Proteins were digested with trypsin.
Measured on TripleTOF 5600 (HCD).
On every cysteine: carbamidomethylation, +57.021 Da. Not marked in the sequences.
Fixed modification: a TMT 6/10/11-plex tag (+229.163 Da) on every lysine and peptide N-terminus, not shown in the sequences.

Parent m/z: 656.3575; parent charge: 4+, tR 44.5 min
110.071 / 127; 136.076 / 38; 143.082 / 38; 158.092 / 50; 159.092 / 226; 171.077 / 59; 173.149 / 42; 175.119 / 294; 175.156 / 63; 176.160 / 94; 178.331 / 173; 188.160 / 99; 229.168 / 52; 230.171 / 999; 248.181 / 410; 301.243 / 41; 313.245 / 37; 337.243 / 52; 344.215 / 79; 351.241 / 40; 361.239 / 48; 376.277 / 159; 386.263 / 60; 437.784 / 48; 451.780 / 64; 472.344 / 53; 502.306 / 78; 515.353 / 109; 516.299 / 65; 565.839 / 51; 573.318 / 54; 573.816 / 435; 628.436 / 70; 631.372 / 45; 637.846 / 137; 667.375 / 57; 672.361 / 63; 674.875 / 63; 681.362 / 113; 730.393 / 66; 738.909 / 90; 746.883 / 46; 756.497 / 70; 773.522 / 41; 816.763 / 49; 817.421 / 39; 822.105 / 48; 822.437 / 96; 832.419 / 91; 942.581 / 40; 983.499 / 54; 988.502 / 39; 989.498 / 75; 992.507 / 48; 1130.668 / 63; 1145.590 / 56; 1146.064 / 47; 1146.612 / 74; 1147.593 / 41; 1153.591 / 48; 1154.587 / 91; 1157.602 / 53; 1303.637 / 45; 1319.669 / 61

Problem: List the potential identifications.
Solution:
#1 NKSNEDQSMGNWQIKR | confident, 99%

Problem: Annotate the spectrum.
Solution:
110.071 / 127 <?>; 136.076 / 38 <?>; 143.082 / 38 <?>; 158.092 / 50 <y1-NH3>; 159.092 / 226 <Imm-W>; 171.077 / 59 <?>; 173.149 / 42 <?>; 175.119 / 294 <y1>; 175.156 / 63 <?>; 176.160 / 94 <?>; 178.331 / 173 <?>; 188.160 / 99 <?>; 229.168 / 52 <?>; 230.171 / 999 <cleaved tag>; 248.181 / 410 <?>; 301.243 / 41 <?>; 313.245 / 37 <?>; 337.243 / 52 <?>; 344.215 / 79 <b1>; 351.241 / 40 <b2 2+>; 361.239 / 48 <?>; 376.277 / 159 <?>; 386.263 / 60 <?>; 437.784 / 48 <?>; 451.780 / 64 <b4 2+>; 472.344 / 53 <?>; 502.306 / 78 <?>; 515.353 / 109 <y2-NH3>; 516.299 / 65 <b5 2+>; 565.839 / 51 <y7 2+>; 573.318 / 54 <?>; 573.816 / 435 <b6 2+>; 628.436 / 70 <y3-NH3>; 631.372 / 45 <?>; 637.846 / 137 <b7 2+>; 667.375 / 57 <?>; 672.361 / 63 <b8-H2O 2+>; 674.875 / 63 <y9 2+>; 681.362 / 113 <b8 2+>; 730.393 / 66 <y10-NH3 2+>; 738.909 / 90 <y10 2+>; 746.883 / 46 <b9 2+>; 756.497 / 70 <y4-NH3>; 773.522 / 41 <y4>; 816.763 / 49 <b15 3+>; 817.421 / 39 <?>; 822.105 / 48 <?>; 822.437 / 96 <?>; 832.419 / 91 <b11 2+>; 942.581 / 40 <y5-NH3>; 983.499 / 54 <?>; 988.502 / 39 <?>; 989.498 / 75 <?>; 992.507 / 48 <?>; 1130.668 / 63 <y7>; 1145.590 / 56 <?>; 1146.064 / 47 <?>; 1146.612 / 74 <b6>; 1147.593 / 41 <?>; 1153.591 / 48 <?>; 1154.587 / 91 <?>; 1157.602 / 53 <?>; 1303.637 / 45 <?>; 1319.669 / 61 <?>